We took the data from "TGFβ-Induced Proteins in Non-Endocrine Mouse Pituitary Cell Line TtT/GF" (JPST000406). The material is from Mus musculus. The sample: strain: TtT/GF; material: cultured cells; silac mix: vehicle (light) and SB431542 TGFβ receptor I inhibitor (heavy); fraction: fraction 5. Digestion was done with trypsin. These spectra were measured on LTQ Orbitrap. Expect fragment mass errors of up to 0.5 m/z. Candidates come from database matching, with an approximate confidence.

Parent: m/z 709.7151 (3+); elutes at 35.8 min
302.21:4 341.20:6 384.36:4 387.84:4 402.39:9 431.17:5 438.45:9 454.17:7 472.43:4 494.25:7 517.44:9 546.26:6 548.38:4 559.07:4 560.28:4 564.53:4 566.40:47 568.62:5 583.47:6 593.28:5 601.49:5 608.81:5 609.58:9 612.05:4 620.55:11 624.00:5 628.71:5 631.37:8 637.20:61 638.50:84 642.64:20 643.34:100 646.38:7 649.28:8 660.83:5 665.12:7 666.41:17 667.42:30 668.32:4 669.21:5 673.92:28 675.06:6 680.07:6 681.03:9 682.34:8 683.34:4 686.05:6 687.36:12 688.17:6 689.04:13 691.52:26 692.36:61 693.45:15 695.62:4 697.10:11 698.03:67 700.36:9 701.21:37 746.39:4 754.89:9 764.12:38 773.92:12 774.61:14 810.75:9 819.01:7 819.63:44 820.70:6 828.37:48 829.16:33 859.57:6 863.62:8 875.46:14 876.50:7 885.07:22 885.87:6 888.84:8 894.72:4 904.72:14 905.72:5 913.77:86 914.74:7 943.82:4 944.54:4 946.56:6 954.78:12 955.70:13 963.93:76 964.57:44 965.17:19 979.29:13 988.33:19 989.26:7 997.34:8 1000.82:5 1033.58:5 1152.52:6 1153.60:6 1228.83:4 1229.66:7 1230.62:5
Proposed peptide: SLTGIEYK[+6.0201]PVSATGAEDK[+6.0201]DK[+6.0201]
Chance of being right: 99%
Calculated mass: 2126.1241 Da
Precursor mass error: -0.3 ppm
Share of listed intensity explained: 38%
Backbone bonds with an ion: 15 of 19
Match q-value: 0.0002
From protein: Bifunctional glutamate/proline--tRNA ligase (Eprs1, Q8CGC7)
Precursor neutral mass: 2126.123 Da
Residues whose order the peaks leave open: P9-V10, G14-A15, E16-D17, K18-D19
Ion assignments: 302.21 = b3, 341.20 = b4-18, 402.39 = y3, 438.45 = y8^2, 517.44 = y4 or y10^2, 609.58 = y17^3, 643.34 = y18^3, 646.38 = y5, 681.03 = y19^3, 682.34 = y13^2, 697.10 = b14-18^2, 700.36 = y6-17, 746.39 = b7-18, 754.89 = y14-18^2, 764.12 = y14^2, 774.61 = y7, 828.37 = y15^2, 863.62 = b17^2, 875.46 = y8, 876.50 = y8 M+1, 885.07 = y16^2, 904.72 = y17-18^2, 913.77 = y17^2, 946.56 = y9, 963.93 = y18^2, 979.29 = b19-18^2, 988.33 = b19^2, 1033.58 = y10, 1229.66 = y12, 1230.62 = y12 M+1